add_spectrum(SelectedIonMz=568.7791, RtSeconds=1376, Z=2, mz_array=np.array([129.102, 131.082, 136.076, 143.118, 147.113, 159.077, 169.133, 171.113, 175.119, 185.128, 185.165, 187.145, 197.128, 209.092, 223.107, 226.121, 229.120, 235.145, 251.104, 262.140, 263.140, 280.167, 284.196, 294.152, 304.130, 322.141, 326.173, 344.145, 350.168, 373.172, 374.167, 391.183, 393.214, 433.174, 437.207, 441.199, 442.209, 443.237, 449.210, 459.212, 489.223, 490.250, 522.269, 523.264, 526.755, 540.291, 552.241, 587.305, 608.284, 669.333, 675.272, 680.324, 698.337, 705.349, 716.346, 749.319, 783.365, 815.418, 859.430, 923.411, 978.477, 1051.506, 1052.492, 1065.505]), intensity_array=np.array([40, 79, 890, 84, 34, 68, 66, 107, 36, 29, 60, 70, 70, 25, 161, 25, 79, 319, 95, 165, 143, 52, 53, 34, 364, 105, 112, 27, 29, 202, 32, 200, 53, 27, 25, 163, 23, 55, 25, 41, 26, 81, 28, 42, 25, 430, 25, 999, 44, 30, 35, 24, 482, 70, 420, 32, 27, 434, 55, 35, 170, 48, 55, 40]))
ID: ASYVEPVEDK
Probability: 0.99
PTMs: none
Share of listed intensity explained: 77%
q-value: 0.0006
Measured neutral mass: 1135.544 Da
Stretches of unproven order: none
Marked peaks:
m/z 147.113: y1
m/z 262.140: y2
m/z 391.183: y3
m/z 490.250: y4
m/z 587.305: y5
m/z 294.152: y5(2+)
m/z 716.346: y6
m/z 815.418: y7
m/z 978.477: y8
m/z 1065.505: y9
m/z 159.077: b2
m/z 322.141: b3
m/z 129.102: y1-18
m/z 373.172: y3-18
m/z 698.337: y6-18
m/z 350.168: y6-17(2+)
m/z 304.130: b3-18
m/z 131.082: a2
m/z 169.133: int. PV-28
m/z 197.128: int. PV
m/z 223.107: int. SY-28
m/z 229.120: int. VE
m/z 235.145: int. YV-28
m/z 251.104: int. SY
m/z 263.140: int. YV
m/z 326.173: int. VEP
m/z 344.145: int. VED
m/z 441.199: int. PVED
m/z 136.076: Imm-Y

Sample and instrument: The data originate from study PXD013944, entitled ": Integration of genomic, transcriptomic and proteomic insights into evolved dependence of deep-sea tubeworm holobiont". The sample: organism: Paraescarpia echinospica with endosymbiont; material: trophosome; setting: deep-sea cold seep. Proteolytic enzyme: trypsin. Mass spectrometer: LTQ Orbitrap.